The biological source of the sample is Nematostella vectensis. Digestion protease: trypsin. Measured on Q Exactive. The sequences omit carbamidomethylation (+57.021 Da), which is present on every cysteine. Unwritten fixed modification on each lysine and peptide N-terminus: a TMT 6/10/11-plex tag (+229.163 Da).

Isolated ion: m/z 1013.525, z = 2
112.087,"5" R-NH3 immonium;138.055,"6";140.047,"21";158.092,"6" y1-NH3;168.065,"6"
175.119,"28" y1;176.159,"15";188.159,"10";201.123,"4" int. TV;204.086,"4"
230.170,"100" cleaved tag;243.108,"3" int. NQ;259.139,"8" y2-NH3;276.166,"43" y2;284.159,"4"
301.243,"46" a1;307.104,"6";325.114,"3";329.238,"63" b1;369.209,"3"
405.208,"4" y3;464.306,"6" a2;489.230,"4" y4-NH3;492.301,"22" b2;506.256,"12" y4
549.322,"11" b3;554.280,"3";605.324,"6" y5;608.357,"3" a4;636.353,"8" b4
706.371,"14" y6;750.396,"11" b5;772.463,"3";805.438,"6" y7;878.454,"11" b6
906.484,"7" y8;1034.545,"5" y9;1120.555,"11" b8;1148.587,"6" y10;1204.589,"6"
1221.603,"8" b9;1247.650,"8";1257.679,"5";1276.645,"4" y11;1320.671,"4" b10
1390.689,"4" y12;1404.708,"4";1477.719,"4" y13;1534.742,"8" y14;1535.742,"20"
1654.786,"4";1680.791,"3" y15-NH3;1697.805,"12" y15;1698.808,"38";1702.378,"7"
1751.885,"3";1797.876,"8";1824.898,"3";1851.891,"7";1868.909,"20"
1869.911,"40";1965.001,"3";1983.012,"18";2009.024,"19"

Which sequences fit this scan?
VYGSNQNQTVTVTETR
Certainty: 0.99

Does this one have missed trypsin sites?
No missed cleavages.

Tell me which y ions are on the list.
y1, y2, y3, y4, y5, y6, y7, y8, y9, y10, y11, y12, y13, y14 and y15.